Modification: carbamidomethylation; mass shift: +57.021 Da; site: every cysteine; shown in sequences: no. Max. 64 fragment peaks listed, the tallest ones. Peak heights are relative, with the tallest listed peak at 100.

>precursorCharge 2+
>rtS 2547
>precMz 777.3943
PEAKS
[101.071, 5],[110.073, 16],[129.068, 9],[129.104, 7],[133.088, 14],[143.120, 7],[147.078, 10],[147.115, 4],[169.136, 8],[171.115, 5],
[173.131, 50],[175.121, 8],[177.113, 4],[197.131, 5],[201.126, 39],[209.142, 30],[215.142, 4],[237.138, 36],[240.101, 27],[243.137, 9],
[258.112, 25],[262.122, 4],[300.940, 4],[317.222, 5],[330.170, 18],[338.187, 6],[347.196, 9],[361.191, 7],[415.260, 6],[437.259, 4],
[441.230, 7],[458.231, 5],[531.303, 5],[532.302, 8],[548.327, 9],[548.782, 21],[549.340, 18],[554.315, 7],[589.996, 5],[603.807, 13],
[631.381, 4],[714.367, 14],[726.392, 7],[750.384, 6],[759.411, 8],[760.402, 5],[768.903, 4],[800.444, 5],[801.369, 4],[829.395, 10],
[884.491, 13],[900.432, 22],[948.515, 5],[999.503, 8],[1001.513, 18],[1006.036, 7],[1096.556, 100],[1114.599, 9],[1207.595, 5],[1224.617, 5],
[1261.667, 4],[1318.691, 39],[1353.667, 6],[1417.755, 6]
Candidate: SIEQPVADNYVYR (confidence 99%)
PTMs: none; Bonds covered: 10 of 12; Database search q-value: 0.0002; Measured neutral mass: 1552.774 Da; Stretches of unproven order: S1-I2, N9-Y10
Labelled peaks: 101.071 (immonium Q), 143.120 (internal VA-CO), 169.136 (internal PV-CO), 171.115 (internal VA), 173.131 (a(2)), 175.121 (y(1)), 197.131 (internal PV), 201.126 (b(2)), 215.142 (internal IE-CO), 240.101 (internal EQ-H2O), 243.137 (internal IE), 258.112 (internal EQ), 330.170 (b(3)), 338.187 (y(2)), 437.259 (y(3)), 458.231 (b(4)), 548.782 (y(9)^2), 603.807 (y(10)-H2O^2), 714.367 (y(5)), 829.395 (y(6)), 900.432 (y(7)), 999.503 (y(8)), 1096.556 (y(9)), 1207.595 (y(10)-NH3), 1224.617 (y(10)), 1353.667 (y(11))
Apparently also in the isolation window: HVGFIGGQEGEVIGR, charge 2, m/z 777.92; its peaks: 237.138 (b(2)), 441.230 (b(4)), 554.315 (b(5)), 759.411 (y(7)), 1001.513 (y(10)), 1114.599 (y(11)), 1261.667 (y(12)), 1318.691 (y(13)), 1417.755 (y(14))

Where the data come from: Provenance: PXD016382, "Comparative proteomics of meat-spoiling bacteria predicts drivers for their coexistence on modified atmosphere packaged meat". Sample details: material: bacterial cells; medium: meat simulation medium; time: exponential growth phase. Enzymatic digestion was performed using trypsin. The instrument was Q Exactive HF-X, and the fragmentation method was HCD.